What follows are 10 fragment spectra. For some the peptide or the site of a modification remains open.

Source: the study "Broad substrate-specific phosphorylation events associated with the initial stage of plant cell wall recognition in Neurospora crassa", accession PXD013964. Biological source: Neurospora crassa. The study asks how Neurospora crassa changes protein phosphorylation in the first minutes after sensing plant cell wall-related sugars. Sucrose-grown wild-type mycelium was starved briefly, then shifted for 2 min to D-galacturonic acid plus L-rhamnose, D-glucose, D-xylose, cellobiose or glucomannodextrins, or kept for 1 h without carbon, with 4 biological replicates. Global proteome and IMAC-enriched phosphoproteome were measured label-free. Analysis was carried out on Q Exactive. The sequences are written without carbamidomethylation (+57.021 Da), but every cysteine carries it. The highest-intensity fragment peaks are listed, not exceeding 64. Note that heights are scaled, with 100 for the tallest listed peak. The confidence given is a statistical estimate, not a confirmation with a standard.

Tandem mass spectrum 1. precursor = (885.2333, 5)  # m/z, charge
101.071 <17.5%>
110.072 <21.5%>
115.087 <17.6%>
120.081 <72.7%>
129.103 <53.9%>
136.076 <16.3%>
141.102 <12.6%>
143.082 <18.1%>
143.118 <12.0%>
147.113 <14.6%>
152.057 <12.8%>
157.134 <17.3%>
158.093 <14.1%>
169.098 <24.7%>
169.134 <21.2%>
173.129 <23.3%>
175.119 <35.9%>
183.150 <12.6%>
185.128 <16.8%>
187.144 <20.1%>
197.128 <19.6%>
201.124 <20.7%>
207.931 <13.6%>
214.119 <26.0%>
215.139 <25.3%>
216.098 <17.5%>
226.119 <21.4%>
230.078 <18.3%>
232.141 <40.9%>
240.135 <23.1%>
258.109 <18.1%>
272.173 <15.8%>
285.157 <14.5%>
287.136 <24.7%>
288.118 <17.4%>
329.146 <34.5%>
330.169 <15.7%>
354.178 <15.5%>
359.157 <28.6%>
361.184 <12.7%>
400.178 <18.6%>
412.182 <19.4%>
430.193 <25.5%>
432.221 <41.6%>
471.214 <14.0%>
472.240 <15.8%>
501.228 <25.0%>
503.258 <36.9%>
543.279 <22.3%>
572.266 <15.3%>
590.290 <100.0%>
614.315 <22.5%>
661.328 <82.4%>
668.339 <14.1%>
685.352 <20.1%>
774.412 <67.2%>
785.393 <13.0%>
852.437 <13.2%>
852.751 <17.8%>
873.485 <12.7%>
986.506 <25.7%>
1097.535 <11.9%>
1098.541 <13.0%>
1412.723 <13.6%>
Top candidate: no confident match

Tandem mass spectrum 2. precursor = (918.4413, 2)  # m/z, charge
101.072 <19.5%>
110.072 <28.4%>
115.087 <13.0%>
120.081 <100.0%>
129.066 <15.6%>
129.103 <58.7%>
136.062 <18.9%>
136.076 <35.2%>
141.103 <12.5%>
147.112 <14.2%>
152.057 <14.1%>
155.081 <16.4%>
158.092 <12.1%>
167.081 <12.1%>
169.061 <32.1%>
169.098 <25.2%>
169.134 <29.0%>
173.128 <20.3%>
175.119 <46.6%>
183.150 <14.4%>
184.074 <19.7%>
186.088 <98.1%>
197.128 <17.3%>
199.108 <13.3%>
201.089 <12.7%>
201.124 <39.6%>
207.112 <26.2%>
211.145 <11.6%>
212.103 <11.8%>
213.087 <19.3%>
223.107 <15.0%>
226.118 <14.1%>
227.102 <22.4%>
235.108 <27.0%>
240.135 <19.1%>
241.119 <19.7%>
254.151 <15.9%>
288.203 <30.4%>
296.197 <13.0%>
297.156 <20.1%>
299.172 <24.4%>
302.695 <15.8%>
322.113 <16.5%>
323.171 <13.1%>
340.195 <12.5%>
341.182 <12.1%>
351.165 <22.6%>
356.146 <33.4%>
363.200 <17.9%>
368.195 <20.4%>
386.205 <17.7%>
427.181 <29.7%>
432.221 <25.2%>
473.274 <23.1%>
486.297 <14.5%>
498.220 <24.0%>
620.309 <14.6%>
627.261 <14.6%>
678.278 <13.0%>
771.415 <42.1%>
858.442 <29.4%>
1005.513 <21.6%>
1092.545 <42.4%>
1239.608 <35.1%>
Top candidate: GQLSLFSFSPNKS(+79.97)TSR
Probability: 0.80
Other possibilities: GQLSLFSFSPNKSTS(+79.97)R, 0.15
The fragments leave the site open.
Annotation, taking the likeliest candidate: 101.072 -> imm Q, 120.081 -> imm F, 158.092 -> a2, 169.061 -> b2-17, 175.119 -> y1, 186.088 -> b2, 299.172 -> b3, 340.195 -> internal PNK, 363.200 -> y3, 368.195 -> b4-18, 386.205 -> b4, 432.221 -> y4-98, 620.309 -> y11-98^2, 771.415 -> y7-98, 858.442 -> y8-98, 1005.513 -> y9-98, 1092.545 -> y10-98, 1239.608 -> y11-98

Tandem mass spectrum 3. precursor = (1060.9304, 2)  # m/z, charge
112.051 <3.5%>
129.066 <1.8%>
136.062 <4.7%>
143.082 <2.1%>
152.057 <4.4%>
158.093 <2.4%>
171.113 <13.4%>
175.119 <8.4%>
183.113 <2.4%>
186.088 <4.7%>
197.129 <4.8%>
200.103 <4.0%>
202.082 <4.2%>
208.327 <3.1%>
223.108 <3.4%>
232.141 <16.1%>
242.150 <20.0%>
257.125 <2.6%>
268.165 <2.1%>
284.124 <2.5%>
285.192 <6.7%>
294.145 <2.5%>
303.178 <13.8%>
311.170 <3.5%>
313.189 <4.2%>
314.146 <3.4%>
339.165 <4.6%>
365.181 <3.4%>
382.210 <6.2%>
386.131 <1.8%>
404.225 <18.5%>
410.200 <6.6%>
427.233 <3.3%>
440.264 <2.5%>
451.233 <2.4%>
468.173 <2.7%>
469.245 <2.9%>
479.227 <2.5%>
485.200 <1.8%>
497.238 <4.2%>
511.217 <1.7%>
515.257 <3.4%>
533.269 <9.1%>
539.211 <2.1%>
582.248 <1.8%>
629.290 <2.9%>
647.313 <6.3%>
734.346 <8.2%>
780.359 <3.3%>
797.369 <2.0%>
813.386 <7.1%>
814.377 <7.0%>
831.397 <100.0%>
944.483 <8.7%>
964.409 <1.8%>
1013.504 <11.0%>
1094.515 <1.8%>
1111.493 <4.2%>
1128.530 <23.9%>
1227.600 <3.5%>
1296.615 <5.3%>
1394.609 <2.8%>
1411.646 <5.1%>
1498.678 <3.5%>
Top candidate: LGAANSDS(+79.97)VDS(+79.97)LPSNETAGR
Probability: 0.98
Modified residues: phosphorylation on S8 and phosphorylation on S11; Precursor mass error: +0.1 ppm; Order not shown by the fragments: L1-G2, S6-D7, S8-S11
Annotation: 129.066 -> internal GA, 143.082 -> internal AA, 158.093 -> y1-17, 171.113 -> b2, 175.119 -> y1, 186.088 -> internal AN, 200.103 -> internal GAA, 202.082 -> internal NS, 232.141 -> y2, 242.150 -> b3, 257.125 -> internal AAN, 285.192 -> a4, 303.178 -> y3, 313.189 -> b4, 314.146 -> internal GAAN, 404.225 -> y4, 410.200 -> b5-17, 427.233 -> b5, 497.238 -> b6-17, 515.257 -> y5-18, 533.269 -> y5, 629.290 -> b7, 647.313 -> y6, 734.346 -> y7, 813.386 -> y8-18, 814.377 -> y8-17, 831.397 -> y8, 944.483 -> y9, 1013.504 -> y10-98, 1128.530 -> y11-98, 1227.600 -> y12-98, 1394.609 -> y13-98

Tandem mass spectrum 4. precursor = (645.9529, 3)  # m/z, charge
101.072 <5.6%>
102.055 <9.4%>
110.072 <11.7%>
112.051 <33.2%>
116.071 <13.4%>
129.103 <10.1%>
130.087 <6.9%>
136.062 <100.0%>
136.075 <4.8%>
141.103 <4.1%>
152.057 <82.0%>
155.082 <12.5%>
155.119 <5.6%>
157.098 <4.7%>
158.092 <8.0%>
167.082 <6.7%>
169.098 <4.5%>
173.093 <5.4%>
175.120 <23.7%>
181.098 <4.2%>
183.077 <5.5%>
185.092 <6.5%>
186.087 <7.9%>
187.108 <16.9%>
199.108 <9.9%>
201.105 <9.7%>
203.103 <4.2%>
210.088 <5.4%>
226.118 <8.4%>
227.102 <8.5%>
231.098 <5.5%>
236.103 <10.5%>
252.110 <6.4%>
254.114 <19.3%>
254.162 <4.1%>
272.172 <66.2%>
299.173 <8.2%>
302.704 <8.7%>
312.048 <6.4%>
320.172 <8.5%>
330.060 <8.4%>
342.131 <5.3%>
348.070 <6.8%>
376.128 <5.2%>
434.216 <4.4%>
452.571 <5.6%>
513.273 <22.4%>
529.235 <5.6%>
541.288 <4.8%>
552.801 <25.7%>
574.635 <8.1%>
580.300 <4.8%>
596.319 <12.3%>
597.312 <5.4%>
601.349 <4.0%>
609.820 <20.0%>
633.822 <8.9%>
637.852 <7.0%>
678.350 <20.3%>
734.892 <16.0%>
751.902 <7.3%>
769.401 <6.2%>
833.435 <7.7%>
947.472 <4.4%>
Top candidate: no peptide assigned

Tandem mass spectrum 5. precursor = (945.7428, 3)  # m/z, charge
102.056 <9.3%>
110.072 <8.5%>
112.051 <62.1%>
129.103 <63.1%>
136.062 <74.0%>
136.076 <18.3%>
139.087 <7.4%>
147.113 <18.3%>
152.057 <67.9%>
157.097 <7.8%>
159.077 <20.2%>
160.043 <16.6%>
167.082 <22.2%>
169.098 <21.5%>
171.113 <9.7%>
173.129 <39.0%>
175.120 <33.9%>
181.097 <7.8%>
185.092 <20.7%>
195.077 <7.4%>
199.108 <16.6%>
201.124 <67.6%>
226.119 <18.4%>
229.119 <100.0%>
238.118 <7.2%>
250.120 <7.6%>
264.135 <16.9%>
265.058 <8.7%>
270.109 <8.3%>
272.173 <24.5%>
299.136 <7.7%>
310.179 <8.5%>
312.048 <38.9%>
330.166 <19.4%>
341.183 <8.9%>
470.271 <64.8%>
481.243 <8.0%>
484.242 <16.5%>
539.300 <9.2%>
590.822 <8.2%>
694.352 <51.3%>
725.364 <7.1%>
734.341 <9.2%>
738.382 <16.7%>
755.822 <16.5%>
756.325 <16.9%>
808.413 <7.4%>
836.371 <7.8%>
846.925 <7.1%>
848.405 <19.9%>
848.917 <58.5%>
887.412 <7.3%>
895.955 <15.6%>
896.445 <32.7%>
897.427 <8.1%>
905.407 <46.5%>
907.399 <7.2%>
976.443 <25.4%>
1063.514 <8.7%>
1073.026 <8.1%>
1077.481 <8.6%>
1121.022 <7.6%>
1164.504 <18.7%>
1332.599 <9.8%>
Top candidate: VETPS(+79.97)PSISRTST(+79.97)PASTAGGGSYSSYK
Probability: 0.25
Other possibilities: VETPS(+79.97)PSISRTS(+79.97)TPASTAGGGSYSSYK, 0.15; VETPS(+79.97)PS(+79.97)ISRTSTPASTAGGGSYSSYK, 0.10; VETPS(+79.97)PSIS(+79.97)RTSTPASTAGGGSYSSYK, 0.10
The fragments leave the site open.
Annotation, taking the likeliest candidate: 102.056 -> imm E, 129.103 -> y1-18, 136.076 -> imm Y, 147.113 -> y1, 199.108 -> y3^2, 201.124 -> a2, 229.119 -> b2, 310.179 -> y2, 330.166 -> b3, 484.242 -> y4, 734.341 -> y6, 836.371 -> b15^2, 887.412 -> y9-18, 905.407 -> y9, 976.443 -> y10, 1077.481 -> y11, 1164.504 -> y12, 1332.599 -> y14

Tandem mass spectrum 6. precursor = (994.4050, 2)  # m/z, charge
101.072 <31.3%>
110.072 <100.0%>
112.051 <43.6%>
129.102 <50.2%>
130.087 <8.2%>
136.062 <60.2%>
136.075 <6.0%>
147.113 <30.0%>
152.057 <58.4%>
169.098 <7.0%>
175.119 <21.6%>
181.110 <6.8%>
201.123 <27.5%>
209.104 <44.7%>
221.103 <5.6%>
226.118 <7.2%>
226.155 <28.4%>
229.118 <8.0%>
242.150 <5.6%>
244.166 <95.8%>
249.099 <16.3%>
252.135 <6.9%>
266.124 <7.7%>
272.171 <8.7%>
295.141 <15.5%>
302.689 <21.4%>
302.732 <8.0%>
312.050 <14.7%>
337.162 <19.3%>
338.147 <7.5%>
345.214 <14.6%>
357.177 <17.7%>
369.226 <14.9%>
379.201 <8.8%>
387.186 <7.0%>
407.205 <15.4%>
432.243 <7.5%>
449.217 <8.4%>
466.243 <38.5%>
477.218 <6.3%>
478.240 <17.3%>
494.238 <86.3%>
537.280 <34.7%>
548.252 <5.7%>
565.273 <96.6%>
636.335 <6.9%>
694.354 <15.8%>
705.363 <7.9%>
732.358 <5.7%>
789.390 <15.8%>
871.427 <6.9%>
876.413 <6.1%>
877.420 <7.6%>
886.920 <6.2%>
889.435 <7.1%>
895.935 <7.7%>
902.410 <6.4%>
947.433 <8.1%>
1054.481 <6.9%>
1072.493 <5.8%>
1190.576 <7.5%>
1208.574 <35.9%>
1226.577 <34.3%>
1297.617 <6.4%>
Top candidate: no peptide assigned

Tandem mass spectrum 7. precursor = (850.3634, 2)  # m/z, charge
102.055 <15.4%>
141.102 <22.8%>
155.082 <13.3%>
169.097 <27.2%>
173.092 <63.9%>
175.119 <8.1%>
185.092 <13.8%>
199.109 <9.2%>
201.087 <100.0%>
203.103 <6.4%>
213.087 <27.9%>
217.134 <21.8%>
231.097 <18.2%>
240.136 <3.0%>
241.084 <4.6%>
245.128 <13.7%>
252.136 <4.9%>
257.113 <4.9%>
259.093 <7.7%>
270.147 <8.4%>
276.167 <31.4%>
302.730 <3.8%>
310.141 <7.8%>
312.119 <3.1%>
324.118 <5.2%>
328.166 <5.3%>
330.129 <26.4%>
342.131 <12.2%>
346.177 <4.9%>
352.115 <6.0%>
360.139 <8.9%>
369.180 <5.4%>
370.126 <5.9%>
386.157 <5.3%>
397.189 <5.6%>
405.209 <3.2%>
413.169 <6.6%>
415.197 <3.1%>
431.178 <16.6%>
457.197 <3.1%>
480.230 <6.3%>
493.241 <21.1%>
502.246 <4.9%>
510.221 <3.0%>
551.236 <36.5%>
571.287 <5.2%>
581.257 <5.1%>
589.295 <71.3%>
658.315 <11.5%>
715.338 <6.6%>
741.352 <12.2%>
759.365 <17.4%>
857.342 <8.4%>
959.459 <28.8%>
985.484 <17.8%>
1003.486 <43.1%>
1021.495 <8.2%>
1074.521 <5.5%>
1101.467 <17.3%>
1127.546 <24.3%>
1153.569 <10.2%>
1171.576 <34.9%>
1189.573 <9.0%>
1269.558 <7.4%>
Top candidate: AEETPAPFTS(+79.97)PSETR
Probability: 0.95
Modified residues: phosphorylation on S10; Precursor mass error: -0.9 ppm; Order not shown by the fragments: A1-E2, P5-A6, P7-F8, T9-S10, P11-S12
Annotation: 102.055 -> imm E, 141.102 -> internal PA-28, 169.097 -> internal PA, 173.092 -> a2, 175.119 -> y1, 185.092 -> internal PS, 199.109 -> internal TP, 201.087 -> b2, 203.103 -> internal ET-28, 213.087 -> internal ET-18, 217.134 -> internal PF-28, 231.097 -> internal ET, 241.084 -> internal EE-18, 245.128 -> internal PF, 252.136 -> internal TPA-18, 259.093 -> internal EE, 270.147 -> internal TPA, 276.167 -> y2, 312.119 -> b3-18, 328.166 -> internal PFT-18, 330.129 -> b3, 342.131 -> internal EET-18, 346.177 -> internal PFT, 360.139 -> internal EET, 405.209 -> y3, 413.169 -> b4-18, 431.178 -> b4, 457.197 -> internal EETP, 502.246 -> y9-98^2, 510.221 -> b5-18, 551.236 -> y9^2, 571.287 -> y5-18, 581.257 -> b6-18, 589.295 -> y5, 658.315 -> y6-98, 759.365 -> y7-98, 857.342 -> y7, 1003.486 -> y9-98, 1074.521 -> y10-98, 1101.467 -> y9, 1171.576 -> y11-98, 1269.558 -> y11

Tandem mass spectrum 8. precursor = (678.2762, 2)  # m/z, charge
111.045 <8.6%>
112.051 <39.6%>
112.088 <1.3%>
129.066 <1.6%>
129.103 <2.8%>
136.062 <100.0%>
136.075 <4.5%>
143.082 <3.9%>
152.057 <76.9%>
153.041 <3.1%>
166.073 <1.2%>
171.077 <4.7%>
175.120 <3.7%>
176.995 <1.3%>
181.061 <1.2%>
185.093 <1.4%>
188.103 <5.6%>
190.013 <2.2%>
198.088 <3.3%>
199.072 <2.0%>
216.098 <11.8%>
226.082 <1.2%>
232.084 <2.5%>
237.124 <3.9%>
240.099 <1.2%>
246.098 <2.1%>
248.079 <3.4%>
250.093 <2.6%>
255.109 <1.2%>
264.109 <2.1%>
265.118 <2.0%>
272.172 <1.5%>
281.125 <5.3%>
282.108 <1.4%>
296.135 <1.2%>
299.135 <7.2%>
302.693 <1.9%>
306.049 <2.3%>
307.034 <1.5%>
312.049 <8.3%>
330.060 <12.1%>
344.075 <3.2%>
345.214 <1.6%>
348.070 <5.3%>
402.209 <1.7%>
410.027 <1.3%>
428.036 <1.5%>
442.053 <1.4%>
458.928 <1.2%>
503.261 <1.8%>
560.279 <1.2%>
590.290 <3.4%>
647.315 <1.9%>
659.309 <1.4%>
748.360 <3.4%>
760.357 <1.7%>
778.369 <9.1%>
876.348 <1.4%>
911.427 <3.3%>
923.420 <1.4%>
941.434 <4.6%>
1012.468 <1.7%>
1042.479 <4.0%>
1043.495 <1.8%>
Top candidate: NTTYTSSTASS(+79.97)R
Probability: 0.45
Other possibilities: NTTYTSSTAS(+79.97)SR, 0.35; NTTYTSST(+79.97)ASSR, 0.05
The fragments leave the site open.
Annotation, taking the likeliest candidate: 112.088 -> imm R-17, 136.075 -> imm Y, 175.120 -> y1, 188.103 -> a2, 198.088 -> b2-18, 199.072 -> b2-17, 216.098 -> b2, 299.135 -> b3-18, 402.209 -> y4-98, 503.261 -> y5-98, 590.290 -> y6-98, 778.369 -> y8-98, 876.348 -> y8, 941.434 -> y9-98, 1042.479 -> y10-98, 1043.495 -> y10-98+i

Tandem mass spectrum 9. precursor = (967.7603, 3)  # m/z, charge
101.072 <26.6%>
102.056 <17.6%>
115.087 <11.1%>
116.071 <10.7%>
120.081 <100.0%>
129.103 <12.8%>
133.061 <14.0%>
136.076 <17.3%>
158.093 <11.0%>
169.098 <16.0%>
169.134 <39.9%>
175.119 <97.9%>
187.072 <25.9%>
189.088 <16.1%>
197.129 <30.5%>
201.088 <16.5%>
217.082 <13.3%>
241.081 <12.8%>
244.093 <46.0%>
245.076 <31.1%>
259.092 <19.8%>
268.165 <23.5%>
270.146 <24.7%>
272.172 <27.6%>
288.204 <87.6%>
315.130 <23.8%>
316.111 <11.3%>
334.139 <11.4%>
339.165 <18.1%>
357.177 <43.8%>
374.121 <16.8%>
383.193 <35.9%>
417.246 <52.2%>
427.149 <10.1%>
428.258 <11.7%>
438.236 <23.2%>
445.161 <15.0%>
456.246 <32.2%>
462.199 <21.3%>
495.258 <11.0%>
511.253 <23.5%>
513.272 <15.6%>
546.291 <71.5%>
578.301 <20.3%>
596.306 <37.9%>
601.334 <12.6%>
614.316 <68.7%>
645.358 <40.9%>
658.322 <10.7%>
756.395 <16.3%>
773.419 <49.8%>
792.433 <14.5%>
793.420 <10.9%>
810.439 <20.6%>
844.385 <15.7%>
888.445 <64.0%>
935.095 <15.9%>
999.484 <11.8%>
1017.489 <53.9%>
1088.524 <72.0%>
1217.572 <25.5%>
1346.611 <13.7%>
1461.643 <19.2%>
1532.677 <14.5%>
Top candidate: TSVS(+79.97)VGTPVADQFADEEAEDQVEELR
Probability: 0.55
Other possibilities: TSVSVGT(+79.97)PVADQFADEEAEDQVEELR, 0.30; TS(+79.97)VSVGTPVADQFADEEAEDQVEELR, 0.10
The fragments leave the site open.
Annotation, taking the likeliest candidate: 101.072 -> imm Q, 102.056 -> imm E, 120.081 -> imm F, 158.093 -> y1-17, 169.134 -> internal PV-28, 175.119 -> y1, 187.072 -> internal AD, 189.088 -> b2, 197.129 -> internal PV, 201.088 -> internal EA, 217.082 -> internal DE-28, 241.081 -> internal EE-18, 244.093 -> internal DQ, 245.076 -> internal DE, 259.092 -> internal EE, 268.165 -> internal PVA, 270.146 -> b3-18, 288.204 -> y2, 315.130 -> internal ADQ, 316.111 -> internal ADE, 334.139 -> internal FAD, 357.177 -> b4-98, 374.121 -> internal DEE, 383.193 -> internal PVAD, 417.246 -> y3, 445.161 -> internal ADEE, 456.246 -> b5-98, 462.199 -> internal ADQF, 511.253 -> internal PVADQ, 513.272 -> b6-98, 546.291 -> y4, 614.316 -> b7-98, 645.358 -> y5, 658.322 -> internal PVADQF, 756.395 -> y6-17, 773.419 -> y6, 810.439 -> b9-98, 888.445 -> y7, 999.484 -> y8-18, 1017.489 -> y8, 1088.524 -> y9, 1217.572 -> y10, 1346.611 -> y11, 1461.643 -> y12, 1532.677 -> y13

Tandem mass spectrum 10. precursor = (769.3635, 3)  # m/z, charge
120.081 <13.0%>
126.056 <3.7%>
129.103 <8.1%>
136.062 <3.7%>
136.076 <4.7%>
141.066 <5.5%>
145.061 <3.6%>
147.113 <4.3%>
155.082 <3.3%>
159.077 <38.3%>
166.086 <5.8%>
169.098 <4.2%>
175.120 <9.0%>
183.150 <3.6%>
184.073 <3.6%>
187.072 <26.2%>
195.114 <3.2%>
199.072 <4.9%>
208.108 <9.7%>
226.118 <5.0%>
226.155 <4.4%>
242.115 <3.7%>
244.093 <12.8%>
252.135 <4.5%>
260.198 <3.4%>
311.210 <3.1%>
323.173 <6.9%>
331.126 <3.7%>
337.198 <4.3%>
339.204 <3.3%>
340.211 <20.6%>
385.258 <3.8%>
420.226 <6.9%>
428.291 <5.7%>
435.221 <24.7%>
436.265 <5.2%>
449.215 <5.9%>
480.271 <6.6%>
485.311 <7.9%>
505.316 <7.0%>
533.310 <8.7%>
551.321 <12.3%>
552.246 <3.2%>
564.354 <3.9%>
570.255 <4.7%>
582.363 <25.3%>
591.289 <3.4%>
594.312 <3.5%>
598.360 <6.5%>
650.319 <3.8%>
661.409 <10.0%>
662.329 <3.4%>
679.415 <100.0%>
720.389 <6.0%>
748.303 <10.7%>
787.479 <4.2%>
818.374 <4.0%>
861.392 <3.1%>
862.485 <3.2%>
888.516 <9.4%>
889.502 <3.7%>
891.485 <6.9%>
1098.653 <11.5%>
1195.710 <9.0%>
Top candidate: DAGSGS(+79.97)LPRT(+79.97)PTDLVPPGPALK
Probability: 0.45
Other possibilities: DAGSGS(+79.97)LPRTPT(+79.97)DLVPPGPALK, 0.20; DAGSGSLPRT(+79.97)PT(+79.97)DLVPPGPALK, 0.15
The fragments leave the site open.
Annotation, taking the likeliest candidate: 129.103 -> y1-18, 145.061 -> internal GS, 147.113 -> y1, 155.082 -> internal PG, 159.077 -> a2, 169.098 -> internal PA, 187.072 -> b2, 195.114 -> internal PP, 226.118 -> internal GPA, 244.093 -> b3, 252.135 -> internal PPG, 260.198 -> y2, 323.173 -> internal PGPA, 331.126 -> b4, 339.204 -> internal GPAL, 340.211 -> y7^2, 420.226 -> internal PPGPA, 428.291 -> y4, 485.311 -> y5, 533.310 -> internal PPGPAL, 570.255 -> b7-98, 582.363 -> y6, 679.415 -> y7, 748.303 -> internal PRT(+79.97)PTD